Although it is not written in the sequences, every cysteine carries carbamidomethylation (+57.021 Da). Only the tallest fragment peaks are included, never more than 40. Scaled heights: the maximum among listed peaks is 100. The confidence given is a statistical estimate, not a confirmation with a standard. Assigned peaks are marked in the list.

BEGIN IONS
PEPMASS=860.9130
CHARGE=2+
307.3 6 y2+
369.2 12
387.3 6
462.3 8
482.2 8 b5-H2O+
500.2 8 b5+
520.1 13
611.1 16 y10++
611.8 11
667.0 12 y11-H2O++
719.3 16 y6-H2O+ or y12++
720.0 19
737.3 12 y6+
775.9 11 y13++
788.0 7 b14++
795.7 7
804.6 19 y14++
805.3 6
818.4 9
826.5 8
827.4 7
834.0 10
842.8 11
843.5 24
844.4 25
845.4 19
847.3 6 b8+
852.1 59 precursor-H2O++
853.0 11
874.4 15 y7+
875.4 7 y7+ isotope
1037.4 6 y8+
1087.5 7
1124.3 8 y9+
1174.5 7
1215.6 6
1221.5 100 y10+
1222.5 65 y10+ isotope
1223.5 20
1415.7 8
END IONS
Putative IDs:
1. IGISEPSYHTETVCK, 99%
PTMs: only the fixed ones; Molecular formula: C74H117N19O26S; Calculated monoisotopic mass: 1719.8138 Da; Mass error: -1.4 ppm; Share of listed intensity explained: 60%; Backbone bonds with an ion: 9 of 14; Observed mass: 1719.811 Da; Stretches of unproven order: I3-E5, T10-V13

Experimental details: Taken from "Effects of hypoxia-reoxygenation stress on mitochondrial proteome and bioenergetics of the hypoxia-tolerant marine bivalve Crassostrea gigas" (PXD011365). The sample was prepared from Magallana gigas. Recorded for this sample: material: gill mitochondria; extract: phosphoprotein-enriched mitochondrial proteins. Proteolysis: trypsin. Fragment tolerance: 0.5 m/z.